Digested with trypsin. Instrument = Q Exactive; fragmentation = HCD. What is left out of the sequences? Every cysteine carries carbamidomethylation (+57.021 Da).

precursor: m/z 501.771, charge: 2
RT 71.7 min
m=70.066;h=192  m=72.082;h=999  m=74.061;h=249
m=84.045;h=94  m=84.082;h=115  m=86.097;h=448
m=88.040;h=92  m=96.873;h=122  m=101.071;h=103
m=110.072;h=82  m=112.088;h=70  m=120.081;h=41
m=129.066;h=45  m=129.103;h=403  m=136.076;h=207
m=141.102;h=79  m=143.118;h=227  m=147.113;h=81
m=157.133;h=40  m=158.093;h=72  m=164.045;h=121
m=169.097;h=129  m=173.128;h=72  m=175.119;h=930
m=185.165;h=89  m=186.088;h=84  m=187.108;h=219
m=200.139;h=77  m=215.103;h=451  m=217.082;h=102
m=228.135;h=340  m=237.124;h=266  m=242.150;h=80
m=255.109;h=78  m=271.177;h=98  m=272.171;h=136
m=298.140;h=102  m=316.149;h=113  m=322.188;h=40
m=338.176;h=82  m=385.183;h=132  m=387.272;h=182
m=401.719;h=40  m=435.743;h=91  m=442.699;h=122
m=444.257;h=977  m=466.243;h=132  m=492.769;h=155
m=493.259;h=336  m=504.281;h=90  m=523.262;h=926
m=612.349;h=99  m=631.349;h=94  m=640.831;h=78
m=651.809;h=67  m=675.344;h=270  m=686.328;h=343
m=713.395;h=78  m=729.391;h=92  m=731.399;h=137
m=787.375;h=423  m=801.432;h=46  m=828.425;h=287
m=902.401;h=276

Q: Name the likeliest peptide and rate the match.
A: DRNLLTDR (0.99)

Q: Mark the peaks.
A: 74.061 (Imm-T); 86.097 (Imm-L/I); 88.040 (a1); 112.088 (Imm-R-NH3); 158.093 (y1-NH3); 175.119 (y1); 255.109 (b2-NH3); 435.743 (y7-NH3++); 444.257 (y7++); 492.769 (prec-H2O++); 493.259 (prec-NH3++); 504.281 (y4); 612.349 (b5); 713.395 (b6); 731.399 (y6); 828.425 (b7)

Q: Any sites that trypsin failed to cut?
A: 1, after R2.

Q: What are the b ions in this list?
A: b5, b6 and b7.

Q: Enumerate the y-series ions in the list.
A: y1, y4, y6 and y7.

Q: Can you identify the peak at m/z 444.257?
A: What appears at m/z 444.257 is y7++, namely the last 7 residues (RNLLTDR), charge 2+.